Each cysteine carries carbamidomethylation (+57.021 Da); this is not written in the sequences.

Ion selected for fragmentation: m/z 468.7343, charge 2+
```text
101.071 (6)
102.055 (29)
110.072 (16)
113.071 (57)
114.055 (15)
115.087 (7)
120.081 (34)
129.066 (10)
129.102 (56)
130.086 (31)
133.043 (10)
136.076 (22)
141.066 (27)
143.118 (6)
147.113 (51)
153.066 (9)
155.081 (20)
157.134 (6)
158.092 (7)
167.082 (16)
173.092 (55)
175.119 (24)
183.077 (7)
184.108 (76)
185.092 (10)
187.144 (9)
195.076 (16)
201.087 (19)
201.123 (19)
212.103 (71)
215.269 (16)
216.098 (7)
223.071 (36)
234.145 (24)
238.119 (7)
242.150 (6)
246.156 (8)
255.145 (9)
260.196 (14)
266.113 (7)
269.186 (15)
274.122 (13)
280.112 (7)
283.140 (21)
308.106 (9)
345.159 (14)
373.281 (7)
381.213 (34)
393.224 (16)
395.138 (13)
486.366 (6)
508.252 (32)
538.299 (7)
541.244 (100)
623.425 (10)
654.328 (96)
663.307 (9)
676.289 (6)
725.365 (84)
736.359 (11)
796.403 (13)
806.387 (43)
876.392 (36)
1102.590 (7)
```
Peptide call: [+26.0157]-NAAICFSK [favoured, 80%]
Precursor neutral mass: 935.454 Da
Peak labels: 147.113 = y1 +K | 234.145 = y2 +S | 381.213 = y3 +F | 541.244 = y4 +C | 654.328 = y5 +I | 725.365 = y6 +A | 796.403 = y7 +A | 141.066 = b1 +[+26.0157]-N | 212.103 = b2 +A | 283.140 = b3 +A | 129.102 = y1-H2O | 130.086 = y1-NH3 | 195.076 = b2-NH3 | 266.113 = b3-NH3 | 113.071 = a1 | 184.108 = a2 | 255.145 = a3 | 274.122 = internal IC | 280.112 = internal CF-CO | 308.106 = internal CF | 345.159 = internal AIC | 395.138 = internal CFS | 120.081 = immonium F | 133.043 = immonium C(cam)

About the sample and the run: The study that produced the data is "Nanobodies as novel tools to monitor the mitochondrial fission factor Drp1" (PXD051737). Organism(s): Homo sapiens. Conditions of this sample: strain: HEK293; material: cell lysate pull-down (bound fraction); extract: nanotrap immunoprecipitation. The protease here was trypsin. The experiment used Q Exactive HF as its mass spectrometer. Charge deconvolution was applied to those fragments whose charge was readable.